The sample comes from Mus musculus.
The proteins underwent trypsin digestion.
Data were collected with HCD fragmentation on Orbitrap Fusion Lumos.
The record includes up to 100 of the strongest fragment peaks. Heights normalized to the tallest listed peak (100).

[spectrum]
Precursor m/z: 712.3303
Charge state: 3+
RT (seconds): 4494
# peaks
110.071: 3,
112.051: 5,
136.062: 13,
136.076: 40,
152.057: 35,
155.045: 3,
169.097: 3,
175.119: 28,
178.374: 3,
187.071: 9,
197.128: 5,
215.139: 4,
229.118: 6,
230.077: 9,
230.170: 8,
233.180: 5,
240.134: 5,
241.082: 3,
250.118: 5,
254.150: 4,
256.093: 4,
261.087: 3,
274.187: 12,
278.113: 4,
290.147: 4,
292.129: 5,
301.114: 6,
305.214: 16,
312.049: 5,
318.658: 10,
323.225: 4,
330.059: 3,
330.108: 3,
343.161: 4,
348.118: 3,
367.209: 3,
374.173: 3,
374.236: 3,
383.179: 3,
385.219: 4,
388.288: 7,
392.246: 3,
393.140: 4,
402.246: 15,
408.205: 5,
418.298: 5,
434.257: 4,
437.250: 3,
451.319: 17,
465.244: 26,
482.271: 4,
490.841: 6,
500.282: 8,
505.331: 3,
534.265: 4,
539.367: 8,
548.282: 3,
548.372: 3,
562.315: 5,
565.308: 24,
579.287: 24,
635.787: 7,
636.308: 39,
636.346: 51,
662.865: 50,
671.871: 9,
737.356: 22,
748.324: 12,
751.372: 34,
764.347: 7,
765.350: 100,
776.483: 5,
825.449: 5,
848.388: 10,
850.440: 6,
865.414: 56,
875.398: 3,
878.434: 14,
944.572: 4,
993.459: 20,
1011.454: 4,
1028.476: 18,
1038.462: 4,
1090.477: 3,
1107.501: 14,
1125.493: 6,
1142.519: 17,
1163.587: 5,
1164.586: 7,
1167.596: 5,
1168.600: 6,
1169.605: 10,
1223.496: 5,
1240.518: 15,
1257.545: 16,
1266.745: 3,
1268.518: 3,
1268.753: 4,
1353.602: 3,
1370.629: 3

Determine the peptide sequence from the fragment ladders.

The precursor ion at m/z 712.3303 carries charge 3+, so its neutral mass is 2133.969 Da.

In the y series, reading runs from the C-terminus and begins at water plus a proton (19.018):
y1 175.119: +156.101 = R
y2 274.187: +99.068 = V
y3 402.246: +128.059 = Q
y4 565.308: +163.062 = Y
y5 636.346: +71.038 = A
y6 751.372: +115.026 = D
y7 865.414: +114.042 = N
y8 1028.476: +163.062 = Y
y9 1142.519: +114.043 = N
y10 1257.545: +115.026 = D
y11 1370.629: +113.084 = L/I
From the end of the y ladder to the whole peptide (MH+): 764.35 = an unassigned stretch

For the b series, read from the N-terminus and start from a proton (1.007):
b1 465.244: +464.237 = C(+57.02) with the terminal +304.21
b2 579.287: +114.043 = N
b3 636.308: +57.021 = G
b4 765.350: +129.042 = E
b5 878.434: +113.084 = L/I
b6 993.459: +115.025 = D
b7 1107.501: +114.042 = N

With a calculated mass of 2133.971 Da, (tmtpro)-C(cam)NGEIDNYNDAYQVR is the matched peptide. The steps do not tell L from I, so the letters chosen there are not shown by the ladders.

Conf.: firm
Fragment assignments:
immonium Y	136.076
y1+	175.119
GE internal	187.071
ID internal	229.118
DN internal	230.077
NY-CO internal	250.118
y2+	274.187
NY internal	278.113
YQ internal	292.129
NGE internal	301.114
intact tag	305.214
IDN internal	343.161
y3-NH3+	385.219
DNY internal	393.140
y3+	402.246
a1+	437.250
b1+	465.244
y4-NH3+	548.282
y4+	565.308
b2+	579.287
b3+	636.308
y5+	636.346
a4+	737.356
b4-NH3+	748.324
y6+	751.372
b4+	765.350
y7-NH3+	848.388
a5+	850.440
y7+	865.414
b5+	878.434
b6+	993.459
y8-NH3+	1011.454
y8+	1028.476
b7-NH3+	1090.477
b7+	1107.501
y9-NH3+	1125.493
y9+	1142.519
y10-NH3+	1240.518
y10+	1257.545
y11-NH3+	1353.602
y11+	1370.629